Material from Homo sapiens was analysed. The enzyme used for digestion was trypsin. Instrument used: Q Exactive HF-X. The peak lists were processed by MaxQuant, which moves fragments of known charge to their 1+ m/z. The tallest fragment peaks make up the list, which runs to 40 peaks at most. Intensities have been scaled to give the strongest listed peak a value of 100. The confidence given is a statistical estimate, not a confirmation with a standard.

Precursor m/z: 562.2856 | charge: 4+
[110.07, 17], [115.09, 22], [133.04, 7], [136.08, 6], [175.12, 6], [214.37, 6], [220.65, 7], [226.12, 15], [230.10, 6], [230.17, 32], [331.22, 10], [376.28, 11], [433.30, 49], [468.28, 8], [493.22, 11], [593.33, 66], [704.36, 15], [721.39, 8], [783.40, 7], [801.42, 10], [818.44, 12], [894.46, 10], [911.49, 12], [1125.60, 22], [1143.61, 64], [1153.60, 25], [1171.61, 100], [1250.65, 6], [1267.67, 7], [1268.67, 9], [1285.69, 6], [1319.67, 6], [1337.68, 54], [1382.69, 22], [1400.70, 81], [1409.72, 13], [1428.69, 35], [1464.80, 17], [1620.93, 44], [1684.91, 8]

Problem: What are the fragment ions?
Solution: 1171.61 [b8], 1400.70 [a10], 593.33 [y3], 1143.61 [a8], 433.30 [y2], 1428.69 [b10], 230.17 [cleaved tag], 1153.60 [b8-H2O], 110.07 [H immonium], 226.12 [PQ internal], 704.36 [y4-NH3], 911.49 [b6], 818.44 [y5], 376.28 [y1], 801.42 [y5-NH3], 331.22 [b1], 894.46 [b6-NH3], 1268.67 [b9], 468.28 [b2], 721.39 [y4], 133.04 [C(cam) immonium], 1250.65 [b9-H2O], 136.08 [Y immonium]

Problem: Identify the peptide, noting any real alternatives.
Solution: [TMT6plex]-THTGERPYPC[Carbamidomethyl]PQC[Carbamidomethyl]GK[TMT6plex] [confident, 99%]

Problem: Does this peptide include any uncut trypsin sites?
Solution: Missed sites: 0.

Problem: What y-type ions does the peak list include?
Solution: y1, y2, y3, y4 and y5.

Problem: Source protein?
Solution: Zinc finger protein 358 (ZNF358, Q9NW07), residues 284 to 298.

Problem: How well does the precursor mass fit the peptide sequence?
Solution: Since the calculated m/z is 562.2857, the error works out to -0.2 ppm.